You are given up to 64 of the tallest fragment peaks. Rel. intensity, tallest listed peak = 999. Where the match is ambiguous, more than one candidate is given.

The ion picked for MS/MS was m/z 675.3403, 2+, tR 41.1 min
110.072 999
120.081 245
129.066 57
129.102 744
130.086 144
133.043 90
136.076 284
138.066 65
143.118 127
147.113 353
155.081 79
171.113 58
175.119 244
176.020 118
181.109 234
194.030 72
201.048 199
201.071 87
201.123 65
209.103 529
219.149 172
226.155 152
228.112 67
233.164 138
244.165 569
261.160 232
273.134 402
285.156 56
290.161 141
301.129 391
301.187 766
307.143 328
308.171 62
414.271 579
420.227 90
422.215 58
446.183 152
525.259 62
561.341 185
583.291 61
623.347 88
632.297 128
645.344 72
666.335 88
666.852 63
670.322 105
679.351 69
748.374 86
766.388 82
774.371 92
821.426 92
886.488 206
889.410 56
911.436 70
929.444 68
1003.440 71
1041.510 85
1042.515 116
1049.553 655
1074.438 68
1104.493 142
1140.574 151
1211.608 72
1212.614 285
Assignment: HYYGALHVYAR
P(correct): 99%
Calculated mass: 1348.6677 Da
Precursor error: -1.2 ppm
Bond coverage: 5 of 10
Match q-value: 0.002
From protein: Uncharacterized protein (GEV33_014425, A0A8J6H507)
Location: 1832-1842
Order not fixed by the main ion series: G4-L6, H7-A10
Fragment ions: 110.072 -> immonium H, 136.076 -> immonium Y, 175.119 -> y1, 273.134 -> a2, 301.129 -> b2, 446.183 -> b3-H2O, 645.344 -> y5, 666.335 -> p-H2O^2+, 886.488 -> y8, 1049.553 -> y9, 1212.614 -> y10

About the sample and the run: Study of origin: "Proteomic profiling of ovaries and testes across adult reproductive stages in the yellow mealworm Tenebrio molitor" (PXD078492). Material from Tenebrio molitor was analysed. Recorded for this sample: material: ovary; time: 1 days post-eclosion. Digest: trypsin. The instrument was Q Exactive HF, and the fragmentation method was HCD.